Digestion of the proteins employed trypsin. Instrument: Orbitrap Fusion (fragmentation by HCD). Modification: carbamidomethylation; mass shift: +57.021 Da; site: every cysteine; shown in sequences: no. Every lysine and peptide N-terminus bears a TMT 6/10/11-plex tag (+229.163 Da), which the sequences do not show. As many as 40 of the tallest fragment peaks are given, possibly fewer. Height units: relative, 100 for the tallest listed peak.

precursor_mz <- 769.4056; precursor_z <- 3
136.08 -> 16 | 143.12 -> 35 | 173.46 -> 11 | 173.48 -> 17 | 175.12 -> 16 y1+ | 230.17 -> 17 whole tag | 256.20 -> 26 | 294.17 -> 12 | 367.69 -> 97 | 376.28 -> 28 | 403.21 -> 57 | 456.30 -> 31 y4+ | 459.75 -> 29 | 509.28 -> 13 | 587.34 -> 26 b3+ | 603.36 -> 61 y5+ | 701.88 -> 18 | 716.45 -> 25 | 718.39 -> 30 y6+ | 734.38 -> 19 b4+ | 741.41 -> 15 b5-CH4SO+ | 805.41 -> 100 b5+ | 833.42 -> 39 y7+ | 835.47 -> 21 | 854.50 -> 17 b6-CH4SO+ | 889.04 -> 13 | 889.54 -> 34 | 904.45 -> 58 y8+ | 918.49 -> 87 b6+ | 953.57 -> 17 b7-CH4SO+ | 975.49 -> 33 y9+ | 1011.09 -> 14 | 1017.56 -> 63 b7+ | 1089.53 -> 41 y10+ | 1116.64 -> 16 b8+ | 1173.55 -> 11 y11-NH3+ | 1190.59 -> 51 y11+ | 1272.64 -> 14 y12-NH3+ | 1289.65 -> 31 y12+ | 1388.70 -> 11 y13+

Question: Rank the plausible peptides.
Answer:
* TQQM[Oxidation]ALVVTNAAN[Deamidated]DFPALR (prob. 99%)

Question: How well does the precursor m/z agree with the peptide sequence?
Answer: +0.5 ppm, based on a calculated m/z of 769.4053.

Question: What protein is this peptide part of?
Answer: Mastigoneme-like protein (Q8LRM7), residues 1504 to 1522; the same sequence is also encoded elsewhere (other genes: 1).

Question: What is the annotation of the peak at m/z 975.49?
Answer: m/z 975.49 is due to y9+, that is, the last 9 residues (AANDFPALR), charge 1+.